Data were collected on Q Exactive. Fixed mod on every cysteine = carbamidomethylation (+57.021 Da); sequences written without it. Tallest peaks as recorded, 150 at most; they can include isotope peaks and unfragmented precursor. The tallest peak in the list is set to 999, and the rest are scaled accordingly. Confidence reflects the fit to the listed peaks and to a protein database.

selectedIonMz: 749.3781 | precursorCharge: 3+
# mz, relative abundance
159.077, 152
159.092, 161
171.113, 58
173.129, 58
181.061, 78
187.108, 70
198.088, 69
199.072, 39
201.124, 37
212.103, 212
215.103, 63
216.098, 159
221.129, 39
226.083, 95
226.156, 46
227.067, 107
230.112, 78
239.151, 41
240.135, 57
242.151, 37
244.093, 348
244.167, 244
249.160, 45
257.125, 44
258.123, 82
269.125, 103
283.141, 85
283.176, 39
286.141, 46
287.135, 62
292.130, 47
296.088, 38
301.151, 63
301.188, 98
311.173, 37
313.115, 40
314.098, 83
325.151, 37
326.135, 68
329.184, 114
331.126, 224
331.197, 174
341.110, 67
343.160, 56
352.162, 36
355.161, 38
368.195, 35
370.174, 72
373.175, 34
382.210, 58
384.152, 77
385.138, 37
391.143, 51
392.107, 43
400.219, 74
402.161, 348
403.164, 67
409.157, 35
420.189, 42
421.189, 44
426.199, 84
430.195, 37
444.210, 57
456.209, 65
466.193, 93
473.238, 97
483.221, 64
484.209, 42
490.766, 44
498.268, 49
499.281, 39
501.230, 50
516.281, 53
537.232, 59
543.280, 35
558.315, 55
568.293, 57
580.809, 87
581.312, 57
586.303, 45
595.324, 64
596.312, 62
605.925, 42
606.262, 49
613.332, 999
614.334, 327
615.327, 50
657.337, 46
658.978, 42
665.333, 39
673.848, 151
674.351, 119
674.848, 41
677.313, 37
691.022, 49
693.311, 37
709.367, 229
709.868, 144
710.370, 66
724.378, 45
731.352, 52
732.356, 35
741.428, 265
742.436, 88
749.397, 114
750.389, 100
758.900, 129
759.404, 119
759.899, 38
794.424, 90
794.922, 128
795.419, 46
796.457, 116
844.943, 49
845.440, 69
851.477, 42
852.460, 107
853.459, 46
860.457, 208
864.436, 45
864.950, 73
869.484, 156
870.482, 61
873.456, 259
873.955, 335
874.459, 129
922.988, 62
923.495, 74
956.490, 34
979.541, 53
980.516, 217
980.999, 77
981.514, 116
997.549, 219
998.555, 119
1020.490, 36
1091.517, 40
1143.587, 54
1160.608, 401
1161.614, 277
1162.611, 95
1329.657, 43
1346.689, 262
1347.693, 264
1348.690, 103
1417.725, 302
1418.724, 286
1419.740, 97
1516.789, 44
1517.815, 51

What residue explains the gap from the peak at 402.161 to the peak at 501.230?
Peak-to-peak difference 99.069; matches valine (V), residue mass 99.068.

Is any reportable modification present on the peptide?
Yes (deamidation on N4).

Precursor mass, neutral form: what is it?
The expression (m/z − 1.00728) × 3 evaluates to 2245.112 Da.

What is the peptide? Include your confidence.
{"ASQN[+0.9840]VGTAVAWYQQKPGQSPK": 0.90, "ASQ[+0.9840]NVGTAVAWYQQKPGQSPK": 0.05}
Localization is not certain.

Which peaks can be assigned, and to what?
y2	244.167
y3	331.197
y5	516.281
y6	613.332
y7	741.428
y8	869.484
y9	997.549
y9^2+	499.281
y10	1160.608
y10^2+	580.809
y11	1346.689
y11^2+	673.848
y12	1417.725
y12^2+	709.367
y13	1516.789
y13^2+	758.900
y14^2+	794.424
y15^2+	844.943
y16^2+	873.456
y17^2+	922.988
b2	159.077
b3	287.135
b4	402.161
b5	501.230
y2-H2O	226.156
y4-H2O^2+	221.129
y5-H2O	498.268
y6-H2O	595.324
y8-H2O	851.477
y8-NH3	852.460
y9-H2O	979.541
y9-NH3^2+	490.766
y10-NH3	1143.587
y11-NH3	1329.657
y11-NH3^2+	665.333
b3-H2O	269.125
b4-H2O	384.152
b4-NH3	385.138
b5-H2O	483.221
b5-NH3	484.209
a5	473.238
internal AV	171.113
internal N[+0.9840]V-CO	187.108
internal SQ-H2O	198.088
internal GTA-H2O	212.103
internal N[+0.9840]V	215.103
internal SQ	216.098
internal GTA	230.112
internal AVA	242.151
internal QN[+0.9840]	244.093
internal QQ	257.125
internal AW	258.123
internal PGQ	283.141
internal KPG	283.176
internal YQ	292.130
internal SQN[+0.9840]-H2O	313.115
internal VGTA	329.184
internal SQN[+0.9840]	331.126
internal QN[+0.9840]V	343.160
internal PGQS	370.174
internal N[+0.9840]VGT	373.175
internal YQQ	420.189
internal AWY	421.189
internal SQN[+0.9840]V	430.195
internal WYQQ	606.262
Imm-W	159.092
b4 13C	403.164
y10^2+ 13C	581.312
y6 13C	614.334
y6 13C2	615.327
y11^2+ 13C	674.351
y11^2+ 13C2	674.848
y12^2+ 13C	709.868
y12^2+ 13C2	710.370
y7 13C	742.436
y13^2+ 13C	759.404
y13^2+ 13C2	759.899
y14^2+ 13C	794.922
y14^2+ 13C2	795.419
y15^2+ 13C	845.440
y8-NH3 13C	853.459
y8 13C	870.482
y16^2+ 13C	873.955
y16^2+ 13C2	874.459
y17^2+ 13C	923.495
y9 13C	998.555
y10 13C	1161.614
y10 13C2	1162.611
y11 13C	1347.693
y11 13C2	1348.690
y12 13C	1418.724
y12 13C2	1419.740
y13 13C	1517.815